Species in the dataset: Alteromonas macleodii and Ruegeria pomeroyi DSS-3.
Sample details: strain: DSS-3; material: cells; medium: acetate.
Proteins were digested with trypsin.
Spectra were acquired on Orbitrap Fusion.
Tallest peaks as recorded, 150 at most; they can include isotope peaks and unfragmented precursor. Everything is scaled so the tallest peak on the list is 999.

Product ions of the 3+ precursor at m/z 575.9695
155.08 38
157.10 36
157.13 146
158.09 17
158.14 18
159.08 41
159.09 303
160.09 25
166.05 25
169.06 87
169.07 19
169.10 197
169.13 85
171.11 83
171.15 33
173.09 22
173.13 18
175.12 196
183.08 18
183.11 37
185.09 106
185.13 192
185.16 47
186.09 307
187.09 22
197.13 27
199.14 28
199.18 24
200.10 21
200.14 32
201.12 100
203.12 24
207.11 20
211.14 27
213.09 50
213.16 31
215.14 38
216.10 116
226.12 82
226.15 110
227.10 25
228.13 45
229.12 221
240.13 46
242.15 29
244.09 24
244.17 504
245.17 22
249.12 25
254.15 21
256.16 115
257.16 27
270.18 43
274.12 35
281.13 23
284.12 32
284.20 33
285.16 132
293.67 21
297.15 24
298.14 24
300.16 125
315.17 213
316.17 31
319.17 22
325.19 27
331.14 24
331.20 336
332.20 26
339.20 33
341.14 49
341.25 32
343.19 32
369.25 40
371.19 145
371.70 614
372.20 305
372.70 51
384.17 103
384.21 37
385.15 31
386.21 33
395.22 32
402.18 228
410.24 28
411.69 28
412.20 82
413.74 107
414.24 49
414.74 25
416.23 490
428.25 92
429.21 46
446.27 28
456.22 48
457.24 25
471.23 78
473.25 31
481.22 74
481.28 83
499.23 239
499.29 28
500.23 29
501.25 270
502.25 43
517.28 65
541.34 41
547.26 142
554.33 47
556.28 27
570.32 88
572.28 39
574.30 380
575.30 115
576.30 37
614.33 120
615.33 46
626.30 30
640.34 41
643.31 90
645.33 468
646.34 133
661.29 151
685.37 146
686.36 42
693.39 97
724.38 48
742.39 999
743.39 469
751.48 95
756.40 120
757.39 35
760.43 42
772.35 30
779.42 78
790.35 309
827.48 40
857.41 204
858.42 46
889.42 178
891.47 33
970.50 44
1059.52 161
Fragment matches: 244.17 = y2, 331.20 = y3, 517.28 = y4, 574.30 = y5, 645.33 = y6, 742.39 = y7, 371.70 = y7++, 857.41 = y8, 429.21 = y8++, 970.50 = y9, 274.12 = b2, 402.18 = b3, 501.25 = b4, 614.33 = b5, 685.37 = b6, 756.40 = b7, 226.15 = y2-H2O, 157.10 = y3-H2O++, 724.38 = y7-H2O, 384.17 = b3-H2O, 385.15 = b3-NH3, 473.25 = a4, 157.13 = internal-IA-CO, 169.10 = internal-PA, 185.09 = internal-SP, 185.13 = internal-IA, 185.16 = internal-VI-CO, 200.14 = internal-QV-CO, 201.12 = internal-LD-CO, 213.09 = internal-DP, 213.16 = internal-VI, 216.10 = internal-SQ, 226.12 = internal-PAG, 228.13 = internal-QV, 229.12 = internal-LD, 256.16 = internal-IAA, 284.12 = internal-DPA, 284.20 = internal-VIA, 297.15 = internal-SQV-H2O, 300.16 = internal-ALD, 315.17 = internal-SQV, 331.14 = internal-GWS, 341.14 = internal-DPAG, 369.25 = internal-IAAL, 371.19 = internal-AALD, 412.20 = internal-PAGW, 428.25 = internal-SQVI, 499.23 = internal-PAGWS, 159.09 = immonium W, 158.14 = internal-IA-CO M+1, 160.09 = immonium W M+1, 245.17 = y2 M+1, 316.17 = internal-SQV M+1, 332.20 = y3 M+1, 372.20 = y7++ M+1, 372.70 = y7++ M+2, 500.23 = internal-PAGWS M+1, 502.25 = b4 M+1, 615.33 = b5 M+1, 646.34 = y6 M+1, 743.39 = y7 M+1
Rank 1: WSQVIAALDPAGWSPK
ID confidence: 0.99
Not ruled out: nothing close
Molecular formula: C81H120N20O22
Intensity explained: 64%
Protein: FAD binding domain protein (SPOA0093, Q5LLD5)
Protein positions: 135-150
Species: Ruegeria pomeroyi
Order not shown by the fragments: W1-S2, P15-K16